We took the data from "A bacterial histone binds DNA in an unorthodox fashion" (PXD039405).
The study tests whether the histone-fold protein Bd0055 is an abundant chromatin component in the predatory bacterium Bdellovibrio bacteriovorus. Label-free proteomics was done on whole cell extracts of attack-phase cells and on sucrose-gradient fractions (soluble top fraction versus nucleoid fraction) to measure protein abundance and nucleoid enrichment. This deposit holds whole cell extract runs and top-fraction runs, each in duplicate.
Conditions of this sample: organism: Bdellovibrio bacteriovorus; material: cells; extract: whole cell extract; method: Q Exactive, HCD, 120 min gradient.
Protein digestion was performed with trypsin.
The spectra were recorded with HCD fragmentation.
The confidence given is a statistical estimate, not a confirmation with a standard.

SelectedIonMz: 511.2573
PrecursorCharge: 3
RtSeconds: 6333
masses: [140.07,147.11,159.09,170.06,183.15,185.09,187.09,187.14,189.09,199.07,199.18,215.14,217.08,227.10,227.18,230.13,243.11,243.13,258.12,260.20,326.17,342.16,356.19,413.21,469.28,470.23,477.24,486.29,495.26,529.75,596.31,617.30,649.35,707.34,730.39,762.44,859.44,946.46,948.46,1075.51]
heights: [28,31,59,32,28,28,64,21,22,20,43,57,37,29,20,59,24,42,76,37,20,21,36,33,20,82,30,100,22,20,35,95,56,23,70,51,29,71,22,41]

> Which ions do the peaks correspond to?
147.11 y1; 413.21 y3; 470.23 y4; 617.30 y5; 730.39 y6; 859.44 y7; 946.46 y8; 1075.51 y9; 529.75 y9-NH3^2; 326.17 b3-H2O; 342.16 internal-FGH

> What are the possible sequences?
ETLLESELFGHEK 99%

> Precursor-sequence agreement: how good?
Error -4.2 ppm vs. calculated m/z 511.2595.